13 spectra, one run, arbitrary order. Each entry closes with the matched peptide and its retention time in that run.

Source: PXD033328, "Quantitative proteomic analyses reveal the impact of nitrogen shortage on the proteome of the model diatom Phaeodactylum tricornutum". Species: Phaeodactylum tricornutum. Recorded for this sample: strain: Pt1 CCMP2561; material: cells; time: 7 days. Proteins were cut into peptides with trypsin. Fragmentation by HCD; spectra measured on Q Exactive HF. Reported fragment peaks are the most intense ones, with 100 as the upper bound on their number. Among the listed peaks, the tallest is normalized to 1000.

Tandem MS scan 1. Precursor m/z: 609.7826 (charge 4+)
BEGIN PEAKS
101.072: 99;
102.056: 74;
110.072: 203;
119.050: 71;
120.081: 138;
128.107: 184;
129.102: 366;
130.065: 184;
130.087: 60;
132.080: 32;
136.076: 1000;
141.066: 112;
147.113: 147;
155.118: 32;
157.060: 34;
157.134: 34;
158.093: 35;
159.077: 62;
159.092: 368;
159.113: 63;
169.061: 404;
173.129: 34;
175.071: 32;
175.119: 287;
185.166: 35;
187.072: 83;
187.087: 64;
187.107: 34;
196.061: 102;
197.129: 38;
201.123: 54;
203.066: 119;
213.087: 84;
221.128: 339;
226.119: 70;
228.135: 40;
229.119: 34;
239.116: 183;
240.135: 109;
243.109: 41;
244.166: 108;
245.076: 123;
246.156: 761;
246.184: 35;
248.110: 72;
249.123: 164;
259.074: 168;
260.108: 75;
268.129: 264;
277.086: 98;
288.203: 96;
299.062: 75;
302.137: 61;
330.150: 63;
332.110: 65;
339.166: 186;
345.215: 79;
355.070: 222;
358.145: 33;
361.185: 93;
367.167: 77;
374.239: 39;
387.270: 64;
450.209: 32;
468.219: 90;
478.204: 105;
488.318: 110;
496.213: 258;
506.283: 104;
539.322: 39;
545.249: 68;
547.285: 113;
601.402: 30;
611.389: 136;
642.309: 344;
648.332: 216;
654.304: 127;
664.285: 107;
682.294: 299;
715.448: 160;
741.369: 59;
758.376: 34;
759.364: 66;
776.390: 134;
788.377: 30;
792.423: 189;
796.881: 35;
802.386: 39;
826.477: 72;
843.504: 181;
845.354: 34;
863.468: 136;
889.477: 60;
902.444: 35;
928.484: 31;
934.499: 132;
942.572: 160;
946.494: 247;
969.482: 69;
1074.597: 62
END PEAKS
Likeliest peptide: HTAGEWYSDEADKGIQTSVDAR - high
Assignments: 175.12 (y1 +R), 246.16 (y2 +A), 361.19 (y3 +D), 547.29 (y5 +SV), 648.33 (y6 +T), 776.39 (y7 +Q), 889.48 (y8 +I), 946.49 (y9 +G), 1074.60 (y10 +K), 239.12 (b2 +HT), 367.17 (b4 +AG), 496.21 (b5 +E), 682.29 (b6 +W), 845.35 (b7 +Y), 158.09 (y1-NH3), 758.38 (y7-H2O), 759.36 (y7-NH3), 928.48 (y9-H2O), 478.20 (b5-H2O), 664.29 (b6-H2O), 468.22 (a5), 654.30 (a6), 302.14 (SVD internal), 332.11 (SDE internal), 101.07 (imm Q), 102.06 (imm E), 110.07 (imm H), 136.08 (imm Y), 159.09 (imm W)
Elution time: 42.1 minutes

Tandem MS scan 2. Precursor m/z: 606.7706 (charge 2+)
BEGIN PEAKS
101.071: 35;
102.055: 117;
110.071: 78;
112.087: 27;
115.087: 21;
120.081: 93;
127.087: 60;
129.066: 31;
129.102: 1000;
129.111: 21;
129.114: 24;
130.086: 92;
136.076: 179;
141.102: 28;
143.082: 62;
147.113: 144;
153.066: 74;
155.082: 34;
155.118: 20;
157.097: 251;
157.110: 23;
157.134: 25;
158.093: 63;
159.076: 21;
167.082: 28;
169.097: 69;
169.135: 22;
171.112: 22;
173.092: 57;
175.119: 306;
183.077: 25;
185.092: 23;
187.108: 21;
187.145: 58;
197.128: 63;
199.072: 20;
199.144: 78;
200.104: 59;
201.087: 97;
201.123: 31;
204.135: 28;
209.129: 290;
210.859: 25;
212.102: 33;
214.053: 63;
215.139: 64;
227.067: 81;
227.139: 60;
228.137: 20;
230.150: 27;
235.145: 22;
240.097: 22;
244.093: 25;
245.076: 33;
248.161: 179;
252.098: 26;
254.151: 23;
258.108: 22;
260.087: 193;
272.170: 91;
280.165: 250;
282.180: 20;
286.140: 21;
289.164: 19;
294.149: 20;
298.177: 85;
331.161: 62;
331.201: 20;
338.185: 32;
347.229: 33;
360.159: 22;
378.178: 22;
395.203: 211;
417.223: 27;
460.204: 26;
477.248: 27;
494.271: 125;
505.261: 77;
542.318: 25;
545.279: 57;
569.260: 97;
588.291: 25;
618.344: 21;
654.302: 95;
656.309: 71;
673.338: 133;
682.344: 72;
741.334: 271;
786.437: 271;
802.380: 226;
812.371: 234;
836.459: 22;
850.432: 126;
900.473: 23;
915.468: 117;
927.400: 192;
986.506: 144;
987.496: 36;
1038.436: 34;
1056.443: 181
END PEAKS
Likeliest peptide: GVEDASC(cam)VGYR - high
Assignments: 175.12 (y1 +R), 338.19 (y2 +Y), 395.20 (y3 +G), 494.27 (y4 +V), 654.30 (y5 +C(cam)), 741.33 (y6 +S), 812.37 (y7 +A), 927.40 (y8 +D), 1056.44 (y9 +E), 157.10 (b2 +GV), 286.14 (b3 +E), 157.11 (y1-H2O), 158.09 (y1-NH3), 378.18 (y3-NH3), 477.25 (y4-NH3), 569.26 (y10-H2O^2+), 129.10 (a2), 102.06 (imm E), 112.09 (imm R-NH3), 129.11 (imm R), 136.08 (imm Y)
Elution time: 19.2 minutes

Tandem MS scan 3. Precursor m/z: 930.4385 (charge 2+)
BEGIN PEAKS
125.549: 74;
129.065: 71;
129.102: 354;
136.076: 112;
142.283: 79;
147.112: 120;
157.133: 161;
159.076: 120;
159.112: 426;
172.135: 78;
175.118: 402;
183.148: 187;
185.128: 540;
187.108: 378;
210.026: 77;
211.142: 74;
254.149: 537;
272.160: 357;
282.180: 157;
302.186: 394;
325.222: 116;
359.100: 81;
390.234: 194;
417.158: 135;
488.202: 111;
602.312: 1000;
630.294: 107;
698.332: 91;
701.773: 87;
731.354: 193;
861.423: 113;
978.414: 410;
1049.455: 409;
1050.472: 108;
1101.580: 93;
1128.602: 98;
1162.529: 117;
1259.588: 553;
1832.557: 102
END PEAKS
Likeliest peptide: IASVDDPLASC(cam)EPDTAAK - high
Assignments: 147.11 (y1 +K), 390.23 (y4 +TAA), 602.31 (y6 +PD), 731.35 (y7 +E), 978.41 (y9 +SC(cam)), 1049.46 (y10 +A), 1162.53 (y11 +L), 1259.59 (y12 +P), 630.29 (y12^2+), 185.13 (b2 +IA), 272.16 (b3 +S), 698.33 (b7), 129.10 (y1-H2O), 254.15 (b3-H2O), 157.13 (a2), 159.08 (AS internal), 159.11 (SV-CO internal), 183.15 (PL-CO internal), 187.11 (SV internal), 211.14 (PL internal), 282.18 (PLA internal), 417.16 (SVDD internal)
Elution time: 45.9 minutes

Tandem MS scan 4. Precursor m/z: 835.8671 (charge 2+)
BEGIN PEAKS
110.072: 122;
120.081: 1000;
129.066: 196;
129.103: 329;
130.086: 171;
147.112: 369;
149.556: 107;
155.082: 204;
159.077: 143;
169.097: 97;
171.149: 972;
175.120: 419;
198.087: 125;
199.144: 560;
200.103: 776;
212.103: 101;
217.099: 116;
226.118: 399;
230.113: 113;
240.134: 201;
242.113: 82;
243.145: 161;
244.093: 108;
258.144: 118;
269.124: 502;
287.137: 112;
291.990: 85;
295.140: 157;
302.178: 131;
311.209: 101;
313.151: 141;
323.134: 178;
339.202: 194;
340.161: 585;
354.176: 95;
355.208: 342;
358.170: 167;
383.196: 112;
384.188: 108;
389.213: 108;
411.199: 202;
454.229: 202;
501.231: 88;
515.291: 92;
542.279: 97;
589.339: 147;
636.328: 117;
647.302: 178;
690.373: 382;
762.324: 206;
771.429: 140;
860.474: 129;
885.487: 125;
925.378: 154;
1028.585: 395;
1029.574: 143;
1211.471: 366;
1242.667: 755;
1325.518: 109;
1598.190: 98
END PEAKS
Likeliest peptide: VVFNGDNYDEENQK - high
Assignments: 147.11 (y1 +K), 389.21 (y3 +NQ), 647.30 (y5 +EE), 762.32 (y6 +D), 925.38 (y7 +Y), 1211.47 (y10 +GDN), 1325.52 (y11 +N), 199.14 (b2 +VV), 129.10 (y1-H2O), 130.09 (y1-NH3), 258.14 (y2-NH3), 501.23 (y4-NH3), 171.15 (a2), 120.08 (imm F)
Elution time: 25.5 minutes

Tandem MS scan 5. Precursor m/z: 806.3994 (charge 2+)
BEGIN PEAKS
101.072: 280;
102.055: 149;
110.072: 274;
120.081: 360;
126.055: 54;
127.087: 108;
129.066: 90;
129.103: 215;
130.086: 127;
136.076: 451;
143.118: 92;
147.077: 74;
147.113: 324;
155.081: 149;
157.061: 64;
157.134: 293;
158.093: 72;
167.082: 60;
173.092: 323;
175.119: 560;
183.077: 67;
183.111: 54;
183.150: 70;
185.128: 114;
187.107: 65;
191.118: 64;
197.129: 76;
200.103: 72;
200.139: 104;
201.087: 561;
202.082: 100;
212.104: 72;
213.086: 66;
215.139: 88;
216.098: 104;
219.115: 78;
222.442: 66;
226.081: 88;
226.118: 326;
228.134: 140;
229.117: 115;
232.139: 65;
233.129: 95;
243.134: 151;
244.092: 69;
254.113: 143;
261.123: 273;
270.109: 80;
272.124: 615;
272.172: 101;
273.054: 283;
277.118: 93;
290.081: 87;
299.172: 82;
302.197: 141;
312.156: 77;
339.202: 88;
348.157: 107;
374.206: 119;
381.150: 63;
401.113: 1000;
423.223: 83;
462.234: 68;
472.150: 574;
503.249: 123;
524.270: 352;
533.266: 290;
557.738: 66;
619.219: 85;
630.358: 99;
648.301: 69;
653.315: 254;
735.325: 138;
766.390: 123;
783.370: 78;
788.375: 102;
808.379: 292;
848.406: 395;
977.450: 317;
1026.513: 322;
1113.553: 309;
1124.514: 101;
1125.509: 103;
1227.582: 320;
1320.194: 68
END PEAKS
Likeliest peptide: EAAINSPYLETFEK - high
Assignments: 147.11 (y1 +K), 423.22 (y3 +FE), 524.27 (y4 +T), 653.32 (y5 +E), 1026.51 (y8 +PYL), 1113.55 (y9 +S), 1227.58 (y10 +N), 201.09 (b2 +EA), 272.12 (b3 +A), 129.10 (y1-H2O), 130.09 (y1-NH3), 183.08 (b2-H2O), 254.11 (b3-H2O), 102.06 (a1), 173.09 (a2), 299.17 (AIN internal), 348.16 (SPY internal), 374.21 (PYL internal), 503.25 (PYLE internal), 120.08 (imm F), 136.08 (imm Y)
Probable co-eluting peptide: C(cam)EQAFELSDASAER (2+), giving 175.12 (y1), 290.08 (b2), 462.23 (y4), 533.27 (y5), 735.33 (y7), 848.41 (y8), 977.45 (y9), 1124.51 (y10)
Elution time: 69.2 minutes

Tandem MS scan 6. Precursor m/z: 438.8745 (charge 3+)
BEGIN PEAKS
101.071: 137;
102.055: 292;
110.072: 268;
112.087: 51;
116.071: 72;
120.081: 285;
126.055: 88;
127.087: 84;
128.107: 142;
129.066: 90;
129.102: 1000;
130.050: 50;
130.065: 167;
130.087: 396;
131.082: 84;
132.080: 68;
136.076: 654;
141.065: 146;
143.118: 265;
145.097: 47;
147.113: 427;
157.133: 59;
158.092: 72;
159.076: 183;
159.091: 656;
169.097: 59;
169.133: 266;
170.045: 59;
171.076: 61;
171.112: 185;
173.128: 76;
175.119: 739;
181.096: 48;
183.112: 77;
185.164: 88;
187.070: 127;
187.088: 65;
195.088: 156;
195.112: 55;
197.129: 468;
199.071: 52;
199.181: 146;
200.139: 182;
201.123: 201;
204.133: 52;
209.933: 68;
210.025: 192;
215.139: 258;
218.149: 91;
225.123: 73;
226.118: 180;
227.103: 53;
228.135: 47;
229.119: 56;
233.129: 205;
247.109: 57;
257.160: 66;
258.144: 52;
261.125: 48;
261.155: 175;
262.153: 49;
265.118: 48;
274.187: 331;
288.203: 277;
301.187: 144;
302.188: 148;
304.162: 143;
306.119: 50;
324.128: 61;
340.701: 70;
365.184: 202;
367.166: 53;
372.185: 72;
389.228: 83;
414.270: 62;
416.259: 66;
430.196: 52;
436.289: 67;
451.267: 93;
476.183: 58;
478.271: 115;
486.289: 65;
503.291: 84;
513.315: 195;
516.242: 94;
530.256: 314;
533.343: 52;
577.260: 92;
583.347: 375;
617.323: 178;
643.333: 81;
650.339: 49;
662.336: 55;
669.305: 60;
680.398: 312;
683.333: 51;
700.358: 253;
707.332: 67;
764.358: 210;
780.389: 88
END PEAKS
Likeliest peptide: HGESTWNLENK - high
Assignments: 147.11 (y1 +K), 261.16 (y2 +N), 131.08 (y2^2+), 503.29 (y4 +LE), 617.32 (y5 +N), 195.09 (b2 +HG), 324.13 (b3 +E), 129.10 (y1-H2O), 130.09 (y1-NH3), 372.19 (y3-H2O), 187.09 (y3-NH3^2+), 306.12 (b3-H2O), 102.06 (imm E), 110.07 (imm H), 159.09 (imm W)
Elution time: 20.8 minutes

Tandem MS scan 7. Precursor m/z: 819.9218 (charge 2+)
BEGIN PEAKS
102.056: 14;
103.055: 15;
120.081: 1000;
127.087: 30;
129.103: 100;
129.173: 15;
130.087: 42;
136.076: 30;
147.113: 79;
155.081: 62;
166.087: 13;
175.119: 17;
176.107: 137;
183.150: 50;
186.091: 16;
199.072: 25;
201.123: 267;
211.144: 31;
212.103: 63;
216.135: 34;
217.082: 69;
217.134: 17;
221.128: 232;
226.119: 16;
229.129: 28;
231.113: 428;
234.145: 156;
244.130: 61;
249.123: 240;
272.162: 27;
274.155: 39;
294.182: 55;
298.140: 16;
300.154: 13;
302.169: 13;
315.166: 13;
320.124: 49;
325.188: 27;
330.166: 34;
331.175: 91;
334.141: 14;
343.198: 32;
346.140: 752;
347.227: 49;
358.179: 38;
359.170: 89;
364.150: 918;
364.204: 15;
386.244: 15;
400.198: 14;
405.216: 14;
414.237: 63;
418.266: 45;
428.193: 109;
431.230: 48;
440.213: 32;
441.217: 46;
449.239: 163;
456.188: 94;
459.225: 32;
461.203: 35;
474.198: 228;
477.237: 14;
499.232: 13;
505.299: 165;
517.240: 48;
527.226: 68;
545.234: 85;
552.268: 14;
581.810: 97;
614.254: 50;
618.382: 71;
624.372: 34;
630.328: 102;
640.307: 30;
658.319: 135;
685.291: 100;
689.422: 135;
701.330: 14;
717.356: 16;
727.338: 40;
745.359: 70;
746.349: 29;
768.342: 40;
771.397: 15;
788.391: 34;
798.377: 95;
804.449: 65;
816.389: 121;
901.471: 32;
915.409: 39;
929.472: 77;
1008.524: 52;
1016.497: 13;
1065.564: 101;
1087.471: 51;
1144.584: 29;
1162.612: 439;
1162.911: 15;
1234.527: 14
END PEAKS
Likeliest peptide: FTDIPGGFDALSAISK - high
Assignments: 147.11 (y1 +K), 234.15 (y2 +S), 347.23 (y3 +I), 418.27 (y4 +A), 505.30 (y5 +S), 618.38 (y6 +L), 689.42 (y7 +A), 804.45 (y8 +D), 1065.56 (y11 +GGF), 1162.61 (y12 +P), 581.81 (y12^2+), 249.12 (b2 +FT), 364.15 (b3 +D), 477.24 (b4 +I), 129.10 (y1-H2O), 130.09 (y1-NH3), 216.14 (y2-H2O), 231.11 (b2-H2O), 346.14 (b3-H2O), 459.23 (b4-H2O), 221.13 (a2), 449.24 (a4), 127.09 (PG-CO internal), 155.08 (PG internal), 183.15 (IP-CO internal), 199.07 (TD-H2O internal), 201.12 (LS internal), 211.14 (IP internal), 212.10 (PGG internal), 217.08 (TD internal), 272.16 (ALS internal), 300.15 (DAL internal), 320.12 (GFD internal), 325.19 (IPGG internal), 330.17 (TDI internal), 334.14 (FDA internal), 343.20 (ALSA internal), 359.17 (PGGF internal), 474.20 (PGGFD internal), 545.23 (PGGFDA internal), 120.08 (imm F)
Elution time: 94.3 minutes

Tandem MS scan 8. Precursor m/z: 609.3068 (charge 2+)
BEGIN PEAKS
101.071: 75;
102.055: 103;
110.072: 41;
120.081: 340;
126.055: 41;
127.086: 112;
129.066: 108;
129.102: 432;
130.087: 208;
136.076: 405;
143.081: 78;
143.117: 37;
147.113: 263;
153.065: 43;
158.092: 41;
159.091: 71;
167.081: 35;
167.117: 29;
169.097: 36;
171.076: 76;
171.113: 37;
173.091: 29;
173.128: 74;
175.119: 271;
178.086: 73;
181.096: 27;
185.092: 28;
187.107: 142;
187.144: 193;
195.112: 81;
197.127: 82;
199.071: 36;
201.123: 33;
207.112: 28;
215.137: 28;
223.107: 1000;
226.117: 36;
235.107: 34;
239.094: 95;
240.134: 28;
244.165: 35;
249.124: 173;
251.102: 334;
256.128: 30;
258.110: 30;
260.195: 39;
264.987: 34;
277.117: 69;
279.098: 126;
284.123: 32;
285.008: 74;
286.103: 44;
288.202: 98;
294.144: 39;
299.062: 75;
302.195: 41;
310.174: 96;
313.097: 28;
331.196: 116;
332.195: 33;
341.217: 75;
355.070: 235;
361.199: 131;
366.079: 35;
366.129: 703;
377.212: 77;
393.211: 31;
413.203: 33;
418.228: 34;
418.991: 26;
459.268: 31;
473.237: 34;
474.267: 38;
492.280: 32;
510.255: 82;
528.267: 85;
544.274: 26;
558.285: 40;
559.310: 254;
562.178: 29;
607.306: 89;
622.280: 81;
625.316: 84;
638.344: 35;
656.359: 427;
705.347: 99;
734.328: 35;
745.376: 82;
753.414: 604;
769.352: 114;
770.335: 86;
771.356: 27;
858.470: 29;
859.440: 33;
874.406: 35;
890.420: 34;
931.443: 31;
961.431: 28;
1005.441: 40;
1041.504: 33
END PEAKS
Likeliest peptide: SYDVPPPTVDK - high
Assignments: 147.11 (y1 +K), 559.31 (y5), 656.36 (y6 +P), 753.41 (y7 +P), 377.21 (y7^2+), 251.10 (b2 +SY), 366.13 (b3 +D), 129.10 (y1-H2O), 130.09 (y1-NH3), 418.23 (y8-NH3^2+), 223.11 (a2), 167.12 (PP-CO internal), 173.13 (TV-CO internal), 195.11 (PP internal), 197.13 (VP internal), 201.12 (TV internal), 279.10 (YD internal), 393.21 (PPPT internal), 413.20 (PTVD internal), 492.28 (PPPTV internal), 510.26 (PPTVD internal), 607.31 (PPPTVD internal), 136.08 (imm Y)
Elution time: 27.1 minutes

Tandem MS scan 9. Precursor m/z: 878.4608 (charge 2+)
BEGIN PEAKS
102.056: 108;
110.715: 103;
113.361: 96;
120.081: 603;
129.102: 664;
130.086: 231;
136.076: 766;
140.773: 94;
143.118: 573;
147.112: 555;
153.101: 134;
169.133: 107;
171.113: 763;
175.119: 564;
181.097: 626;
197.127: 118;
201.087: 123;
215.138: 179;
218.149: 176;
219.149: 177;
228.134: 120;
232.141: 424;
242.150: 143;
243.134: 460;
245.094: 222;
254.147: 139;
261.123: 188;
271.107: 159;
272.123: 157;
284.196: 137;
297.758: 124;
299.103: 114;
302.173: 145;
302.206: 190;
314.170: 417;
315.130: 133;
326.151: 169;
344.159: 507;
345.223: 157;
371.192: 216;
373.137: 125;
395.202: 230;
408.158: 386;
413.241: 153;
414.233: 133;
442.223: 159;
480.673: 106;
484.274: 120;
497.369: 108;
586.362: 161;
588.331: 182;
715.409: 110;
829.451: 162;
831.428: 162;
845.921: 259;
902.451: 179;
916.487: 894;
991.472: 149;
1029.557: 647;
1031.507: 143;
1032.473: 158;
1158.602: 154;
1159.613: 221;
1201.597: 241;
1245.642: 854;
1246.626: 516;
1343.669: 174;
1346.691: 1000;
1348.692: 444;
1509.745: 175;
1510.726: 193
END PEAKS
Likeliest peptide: AVIEAAGLEANEEQLAK - high
Assignments: 147.11 (y1 +K), 218.15 (y2 +A), 588.33 (y5 +EQL), 831.43 (y7 +NE), 902.45 (y8 +A), 1031.51 (y9 +E), 1201.60 (y11 +GL), 1343.67 (y13 +AA), 171.11 (b2 +AV), 284.20 (b3 +I), 413.24 (b4 +E), 484.27 (b5 +A), 129.10 (y1-H2O), 130.09 (y1-NH3), 153.10 (b2-H2O), 143.12 (a2), 102.06 (imm E)
Elution time: 54.9 minutes

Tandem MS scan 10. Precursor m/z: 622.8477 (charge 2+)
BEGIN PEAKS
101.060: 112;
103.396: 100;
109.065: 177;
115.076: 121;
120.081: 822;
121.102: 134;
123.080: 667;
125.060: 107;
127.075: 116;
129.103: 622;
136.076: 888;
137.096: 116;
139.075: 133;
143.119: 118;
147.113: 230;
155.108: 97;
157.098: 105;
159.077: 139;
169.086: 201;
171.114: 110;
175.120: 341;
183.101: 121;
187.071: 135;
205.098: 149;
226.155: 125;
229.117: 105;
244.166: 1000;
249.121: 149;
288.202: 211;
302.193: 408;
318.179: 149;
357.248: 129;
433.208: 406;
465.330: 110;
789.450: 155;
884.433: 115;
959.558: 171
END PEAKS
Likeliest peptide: ADVGLGFLDIPK - high
Assignments: 147.11 (y1 +K), 244.17 (y2 +P), 357.25 (y3 +I), 789.45 (y7), 959.56 (y9 +GL), 187.07 (b2 +AD), 129.10 (y1-H2O), 226.16 (y2-H2O), 159.08 (a2), 318.18 (LGF internal), 433.21 (GFLD internal), 120.08 (imm F)
Elution time: 93.3 minutes

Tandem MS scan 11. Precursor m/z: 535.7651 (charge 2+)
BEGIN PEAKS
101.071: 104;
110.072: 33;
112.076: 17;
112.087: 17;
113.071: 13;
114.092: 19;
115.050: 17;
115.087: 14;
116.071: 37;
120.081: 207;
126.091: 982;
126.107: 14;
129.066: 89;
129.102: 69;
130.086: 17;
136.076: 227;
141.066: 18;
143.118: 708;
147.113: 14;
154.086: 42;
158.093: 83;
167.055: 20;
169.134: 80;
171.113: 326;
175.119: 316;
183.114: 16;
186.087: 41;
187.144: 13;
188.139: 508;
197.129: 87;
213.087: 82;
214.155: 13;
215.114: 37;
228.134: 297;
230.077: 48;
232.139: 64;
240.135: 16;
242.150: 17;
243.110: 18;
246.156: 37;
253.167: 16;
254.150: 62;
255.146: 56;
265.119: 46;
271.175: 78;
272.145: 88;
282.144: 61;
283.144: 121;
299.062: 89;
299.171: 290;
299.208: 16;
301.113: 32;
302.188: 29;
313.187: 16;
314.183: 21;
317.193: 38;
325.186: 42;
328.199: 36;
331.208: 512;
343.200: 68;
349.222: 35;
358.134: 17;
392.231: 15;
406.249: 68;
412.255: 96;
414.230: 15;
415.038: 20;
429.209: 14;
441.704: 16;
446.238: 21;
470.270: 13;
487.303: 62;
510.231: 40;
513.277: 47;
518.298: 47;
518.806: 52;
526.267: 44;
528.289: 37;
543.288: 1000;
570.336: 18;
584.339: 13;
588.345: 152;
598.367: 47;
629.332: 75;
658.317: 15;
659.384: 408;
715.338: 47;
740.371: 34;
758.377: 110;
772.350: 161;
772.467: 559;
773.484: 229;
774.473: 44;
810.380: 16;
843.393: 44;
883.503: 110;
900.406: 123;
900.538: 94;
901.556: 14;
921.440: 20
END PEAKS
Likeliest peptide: GLGAGGDPDVGR - high
Assignments: 175.12 (y1 +R), 232.14 (y2 +G), 331.21 (y3 +V), 446.24 (y4 +D), 543.29 (y5 +P), 658.32 (y6 +D), 715.34 (y7 +G), 772.35 (y8 +G), 843.39 (y9 +A), 900.41 (y10 +G), 171.11 (b2 +GL), 228.13 (b3 +G), 299.17 (b4 +A), 158.09 (y1-NH3), 215.11 (y2-NH3), 314.18 (y3-NH3), 429.21 (y4-NH3), 526.27 (y5-NH3), 441.70 (y10-H2O^2+), 510.23 (b7-H2O), 143.12 (a2), 271.18 (a4), 186.09 (GAG internal), 230.08 (GGD internal), 242.15 (LGA internal), 243.11 (GAGG internal), 301.11 (AGGD internal), 112.09 (imm R-NH3)
Elution time: 16.9 minutes

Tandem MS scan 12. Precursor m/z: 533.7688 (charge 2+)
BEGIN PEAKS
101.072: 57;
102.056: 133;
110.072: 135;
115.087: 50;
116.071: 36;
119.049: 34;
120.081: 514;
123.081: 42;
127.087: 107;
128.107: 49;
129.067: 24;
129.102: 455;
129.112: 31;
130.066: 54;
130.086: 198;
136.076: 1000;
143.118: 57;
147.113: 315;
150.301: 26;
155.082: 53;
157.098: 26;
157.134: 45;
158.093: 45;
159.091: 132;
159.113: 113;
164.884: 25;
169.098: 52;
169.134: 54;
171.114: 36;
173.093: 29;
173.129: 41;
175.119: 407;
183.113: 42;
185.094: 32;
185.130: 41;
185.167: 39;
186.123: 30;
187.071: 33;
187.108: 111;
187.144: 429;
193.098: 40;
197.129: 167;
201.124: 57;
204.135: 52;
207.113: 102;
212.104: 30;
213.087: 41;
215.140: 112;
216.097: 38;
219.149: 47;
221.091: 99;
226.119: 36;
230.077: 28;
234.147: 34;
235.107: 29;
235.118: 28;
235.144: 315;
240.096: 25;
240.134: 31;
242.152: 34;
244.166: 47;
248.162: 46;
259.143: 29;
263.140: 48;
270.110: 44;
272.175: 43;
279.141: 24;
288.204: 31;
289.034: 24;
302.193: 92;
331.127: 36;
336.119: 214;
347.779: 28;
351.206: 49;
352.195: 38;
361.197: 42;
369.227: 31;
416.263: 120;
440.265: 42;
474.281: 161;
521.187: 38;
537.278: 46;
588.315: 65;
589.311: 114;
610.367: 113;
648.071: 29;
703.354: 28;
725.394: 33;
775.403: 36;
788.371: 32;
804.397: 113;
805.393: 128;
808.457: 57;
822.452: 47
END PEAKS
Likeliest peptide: YVTNDLWR - high
Assignments: 175.12 (y1 +R), 361.20 (y2 +W), 474.28 (y3 +L), 589.31 (y4 +D), 703.35 (y5 +N), 804.40 (y6 +T), 263.14 (b2 +YV), 158.09 (y1-NH3), 235.14 (a2), 331.13 (TND internal), 129.11 (imm R), 136.08 (imm Y), 159.09 (imm W)
Elution time: 48.7 minutes

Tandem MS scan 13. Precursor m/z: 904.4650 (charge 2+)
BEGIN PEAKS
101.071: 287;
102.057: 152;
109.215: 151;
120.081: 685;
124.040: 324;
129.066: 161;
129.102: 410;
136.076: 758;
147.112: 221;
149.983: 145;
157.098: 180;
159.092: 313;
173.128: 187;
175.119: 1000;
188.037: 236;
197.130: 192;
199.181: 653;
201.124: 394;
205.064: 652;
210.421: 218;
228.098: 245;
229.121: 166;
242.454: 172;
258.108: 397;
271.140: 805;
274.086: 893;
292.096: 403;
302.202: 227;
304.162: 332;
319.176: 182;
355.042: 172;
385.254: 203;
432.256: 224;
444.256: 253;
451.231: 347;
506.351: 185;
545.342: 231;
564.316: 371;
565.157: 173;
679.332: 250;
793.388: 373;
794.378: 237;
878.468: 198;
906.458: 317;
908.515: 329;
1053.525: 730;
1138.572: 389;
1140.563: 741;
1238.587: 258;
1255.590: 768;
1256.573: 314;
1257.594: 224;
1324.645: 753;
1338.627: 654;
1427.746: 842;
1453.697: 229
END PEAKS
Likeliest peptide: LLQEWDDTYVLLGSR - high
Assignments: 175.12 (y1 +R), 319.18 (y3 +GS), 432.26 (y4 +L), 545.34 (y5 +L), 908.52 (y8 +TYV), 1138.57 (y10 +DD), 1324.65 (y11 +W), 1453.70 (y12 +E), 199.18 (a2), 101.07 (imm Q), 136.08 (imm Y), 159.09 (imm W)
Elution time: 97.2 minutes